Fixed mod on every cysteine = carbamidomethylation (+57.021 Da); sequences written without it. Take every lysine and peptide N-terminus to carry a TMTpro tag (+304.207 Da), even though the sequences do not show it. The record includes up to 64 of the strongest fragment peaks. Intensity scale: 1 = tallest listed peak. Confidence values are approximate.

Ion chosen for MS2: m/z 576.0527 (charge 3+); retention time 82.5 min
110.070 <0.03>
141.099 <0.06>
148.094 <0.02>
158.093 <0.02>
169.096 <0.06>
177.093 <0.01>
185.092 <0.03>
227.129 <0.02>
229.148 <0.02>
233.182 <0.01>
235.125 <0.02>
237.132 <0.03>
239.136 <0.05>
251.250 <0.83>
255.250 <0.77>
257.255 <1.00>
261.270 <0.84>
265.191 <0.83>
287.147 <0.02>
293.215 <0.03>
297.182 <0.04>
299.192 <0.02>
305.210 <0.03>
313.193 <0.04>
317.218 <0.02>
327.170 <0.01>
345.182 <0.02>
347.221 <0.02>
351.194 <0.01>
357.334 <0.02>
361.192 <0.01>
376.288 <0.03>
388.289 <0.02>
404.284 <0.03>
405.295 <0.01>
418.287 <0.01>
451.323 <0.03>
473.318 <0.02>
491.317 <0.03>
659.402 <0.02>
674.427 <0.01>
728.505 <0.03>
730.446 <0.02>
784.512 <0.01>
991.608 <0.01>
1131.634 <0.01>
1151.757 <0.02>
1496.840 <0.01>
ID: VSPAALKK
Estimated probability: 45%
Also possible: VSPAAIKK, 45%
Observed mass: 1725.136 Da
Labelled peaks under the best match: 376.288 is a1, 404.284 is b1, 451.323 is y1, 491.317 is b2, 659.402 is b4, 730.446 is b5

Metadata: Sample: Cricetulus griseus. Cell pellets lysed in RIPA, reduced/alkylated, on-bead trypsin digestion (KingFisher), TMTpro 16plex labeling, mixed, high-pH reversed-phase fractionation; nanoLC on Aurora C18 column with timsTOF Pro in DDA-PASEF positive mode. Sample conditions: run type: fraction series; strain: CHO-K1 GS; material: cells; extract: tryptic peptides, high pH reversed-phase fraction; fraction: fraction 4. Enzyme used for proteolysis: trypsin. Spectra from timsTOF Pro.